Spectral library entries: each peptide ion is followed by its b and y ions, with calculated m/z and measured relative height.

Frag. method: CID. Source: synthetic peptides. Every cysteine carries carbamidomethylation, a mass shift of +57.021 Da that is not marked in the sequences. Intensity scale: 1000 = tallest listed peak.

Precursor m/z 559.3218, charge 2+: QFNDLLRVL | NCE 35
231.170[220] y2
276.134[100] b2
387.271[1000] y3
390.177[20] b3
421.758[40] y7++
444.240[90] b7++
493.775[480] b8++
495.293[80] y8++
500.355[750] y4
505.204[60] b4
613.440[260] y5
618.288[70] b5
728.466[130] y6
731.372[120] b6
842.509[300] y7
887.473[150] b7
986.542[20] b8
989.578[10] y8

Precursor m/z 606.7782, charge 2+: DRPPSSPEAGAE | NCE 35
219.098[40] y2
272.135[150] b2
276.119[50] y3
347.156[70] y4
469.222[10] b9++
476.199[20] y5
497.733[90] b10++
533.252[1000] b11++
549.265[20] y11++
553.273[70] b5
573.251[260] y6
640.305[270] b6
660.284[60] y7
866.400[160] b8
937.437[220] b9
941.421[410] y10
994.459[110] b10
1065.496[210] b11

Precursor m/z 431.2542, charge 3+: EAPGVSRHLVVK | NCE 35
419.767[500] y7++
497.811[300] y9++
546.338[1000] y10++
573.325[200] b11++

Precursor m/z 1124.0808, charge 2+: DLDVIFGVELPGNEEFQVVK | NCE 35
443.214[20] b4
473.308[10] y4
556.298[30] b5
620.377[20] y5
703.366[40] b6
744.391[20] y13++
749.419[20] y6
760.388[40] b7
846.436[20] y15++
859.456[140] b8
878.462[20] y7
902.978[30] y16++
988.499[250] b9
992.505[20] y8
1049.526[40] y9
1101.583[440] b10
1146.579[1000] y10
1198.635[10] b11
1259.663[210] y11
1388.706[250] y12
1487.774[30] y13
1544.796[90] y14
1691.864[50] y15
1904.016[20] y17

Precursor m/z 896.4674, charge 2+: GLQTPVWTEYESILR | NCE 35
288.203[30] y2
299.171[30] b3
400.219[190] b4
401.287[50] y3
488.319[80] y4
596.340[50] b6
617.362[60] y5
696.862[150] y11++
747.385[170] y12++
780.425[120] y6
782.420[110] b7
811.415[150] y13++
867.957[40] y14++
883.467[40] b8
909.468[130] y7
1010.515[360] y8
1012.510[40] b9
1175.573[30] b10
1196.595[310] y9
1295.663[60] y10
1304.616[40] b11
1391.648[20] b12
1392.716[1000] y11
1493.763[180] y12
1504.732[30] b13
1617.816[60] b14

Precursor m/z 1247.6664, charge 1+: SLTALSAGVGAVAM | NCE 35
486.292[34] b5
547.291[23] y6
604.312[91] y7
644.361[23] b7
675.349[57] y8
701.383[57] b8
762.381[114] y9
800.451[216] b9
857.473[136] b10
875.466[45] y10
928.510[568] b11
946.503[23] y11
1027.578[1000] b12
1047.550[23] y12
1098.615[614] b13
1160.634[11] y13

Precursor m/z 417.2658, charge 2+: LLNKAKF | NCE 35
166.086[200] y1
227.175[240] b2
294.181[50] y2
304.182[110] y5++
334.726[150] b6++
341.218[30] b3
360.724[170] y6++
365.218[80] y3
469.313[80] b4
493.313[90] y4
540.350[130] b5
607.356[1000] y5
668.445[240] b6
720.440[130] y6

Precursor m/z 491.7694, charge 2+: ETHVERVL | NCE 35
231.170[20] y2
258.661[10] y4++
368.156[210] b3
376.724[1000] y6++
387.271[100] y3
426.222[270] b7++
427.248[330] y7++
467.225[80] b4
516.314[380] y4
596.267[20] b5
615.382[280] y5
752.441[60] y6
851.437[20] b7
853.489[20] y7

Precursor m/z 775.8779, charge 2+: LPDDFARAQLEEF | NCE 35
295.129[50] y2
424.171[30] y3
441.198[60] b4
482.248[90] y8++
507.754[40] b9++
537.255[90] y4
555.783[30] y9++
564.296[100] b10++
588.266[130] b5
613.296[60] y10++
628.817[480] b11++
659.304[130] b6
665.314[70] y5
693.338[840] b12++
719.336[1000] y12++
815.405[90] b7
886.442[130] b8
892.452[90] y7
963.489[80] y8
1014.500[470] b9
1110.558[70] y9
1127.584[260] b10
1225.585[20] y10
1256.627[320] b11
1340.612[50] y11
1385.670[20] b12

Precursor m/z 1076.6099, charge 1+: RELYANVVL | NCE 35
399.235[40] b3
562.298[90] b4
633.336[170] b5
747.378[240] b6
846.447[400] b7
945.515[1000] b8